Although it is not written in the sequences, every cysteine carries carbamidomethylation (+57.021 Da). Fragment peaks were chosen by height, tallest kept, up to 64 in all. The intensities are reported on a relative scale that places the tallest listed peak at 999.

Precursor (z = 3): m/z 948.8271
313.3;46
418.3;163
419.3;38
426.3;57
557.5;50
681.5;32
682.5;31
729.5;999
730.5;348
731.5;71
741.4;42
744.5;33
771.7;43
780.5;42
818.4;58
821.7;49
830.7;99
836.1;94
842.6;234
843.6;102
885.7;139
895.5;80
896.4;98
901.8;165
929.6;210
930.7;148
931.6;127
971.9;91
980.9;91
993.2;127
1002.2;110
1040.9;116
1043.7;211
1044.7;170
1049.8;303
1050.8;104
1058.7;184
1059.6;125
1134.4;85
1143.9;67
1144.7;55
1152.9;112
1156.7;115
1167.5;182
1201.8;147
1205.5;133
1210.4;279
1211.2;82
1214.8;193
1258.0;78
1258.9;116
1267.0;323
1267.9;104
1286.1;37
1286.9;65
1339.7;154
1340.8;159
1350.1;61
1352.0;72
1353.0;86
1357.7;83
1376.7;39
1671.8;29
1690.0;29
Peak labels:
418.3  y4
729.5  y7
842.6  y8
929.6  y9
1043.7  y10
1156.7  y11
830.7  y16^2
980.9  y19^2
1152.9  y22^2
1210.4  y23^2
1267.0  y24^2
1352.0  y26^2
426.3  b4
1286.9  b12
1357.7  b13
901.8  b17^2
1002.2  b19^2
1058.7  b20^2
1167.5  b11-H2O
1339.7  b13-H2O
1671.8  b16-NH3
836.1  b16-H2O^2
993.2  b19-H2O^2
1049.8  b20-H2O^2
1340.8  b26-H2O^2 or b13-NH3
419.3  y4 M+1
730.5  y7 M+1
843.6  y8 M+1
930.7  y9 M+1
1044.7  y10 M+1
Sequence: (carb)-VGLLDCALNSVTADSEINSLPTISALK
Estimated confidence: moderate, 75%
Alternatives: nothing close
Neutral mass: 2843.459 Da

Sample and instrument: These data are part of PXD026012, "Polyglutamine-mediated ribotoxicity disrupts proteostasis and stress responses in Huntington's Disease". Species in the dataset: Homo sapiens and Mus musculus. The sample: method: CID, ion trap MS/MS peak list (MaxQuant). The peptides come from proteins digested with trypsin. The fragment scans are low resolution (about ±0.5 m/z).